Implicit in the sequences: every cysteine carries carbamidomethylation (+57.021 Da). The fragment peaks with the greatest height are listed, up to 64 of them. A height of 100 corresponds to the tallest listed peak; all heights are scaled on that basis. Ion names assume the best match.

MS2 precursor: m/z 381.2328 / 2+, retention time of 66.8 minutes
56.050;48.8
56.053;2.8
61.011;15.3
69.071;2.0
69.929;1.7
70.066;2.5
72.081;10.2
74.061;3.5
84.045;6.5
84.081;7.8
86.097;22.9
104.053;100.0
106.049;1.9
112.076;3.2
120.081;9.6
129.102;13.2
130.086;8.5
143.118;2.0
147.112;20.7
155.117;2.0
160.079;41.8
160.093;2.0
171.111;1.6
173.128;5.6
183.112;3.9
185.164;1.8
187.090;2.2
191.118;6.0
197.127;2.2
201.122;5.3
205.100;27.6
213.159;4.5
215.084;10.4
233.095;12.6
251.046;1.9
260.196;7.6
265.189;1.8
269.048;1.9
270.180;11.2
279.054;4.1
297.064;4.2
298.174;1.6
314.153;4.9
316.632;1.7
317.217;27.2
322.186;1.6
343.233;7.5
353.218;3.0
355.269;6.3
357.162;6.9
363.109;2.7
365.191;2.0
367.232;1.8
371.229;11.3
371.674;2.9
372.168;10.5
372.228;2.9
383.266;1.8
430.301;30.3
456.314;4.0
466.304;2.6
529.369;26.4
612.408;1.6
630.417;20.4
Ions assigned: V immonium at 72.08, T immonium at 74.06, K-NH3 immonium at 84.08, L/I immonium at 86.10, M immonium at 104.05, y(1)-H2O at 129.10, y(1)-NH3 at 130.09, int. LG-CO at 143.12, y(1) at 147.11, int. LG at 171.11, int. TV-CO at 173.13, int. TV-H2O at 183.11, int. VL-CO at 185.16, int. TV at 201.12, a(2) at 205.10, int. VL at 213.16, b(2)-H2O at 215.08, b(2) at 233.10, y(2) at 260.20, y(5) 2+ at 265.19, int. VLG at 270.18, b(3)-H2O at 314.15, y(3) at 317.22, int. TVLG at 371.23, p-H2O 2+ at 372.23, int. VLGI at 383.27, y(4) at 430.30, y(5) at 529.37, y(6)-H2O at 612.41, y(6) at 630.42
Best candidate: MTVLGIK, probability 0.99
PTMs: none; Elemental formula: C34H64N8O9S; Theoretical neutral mass: 760.4517 Da; Error: -0.9 ppm; Backbone bonds with an ion: 6 of 6; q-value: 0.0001; Source protein: Glycine betaine ABC transporter (Permease) (BATR1942_20140, A0ABM5M490); Species: Bacillus atrophaeus

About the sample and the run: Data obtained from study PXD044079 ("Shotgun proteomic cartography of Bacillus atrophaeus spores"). The sample analysed here came from Bacillus atrophaeus ATCC 9372. Experimental condition: strain: ATCC 9372; material: spores; extract: SDS-PAGE single band, trypsin digest. Proteolysis: trypsin. The peptides were measured on Q Exactive HF.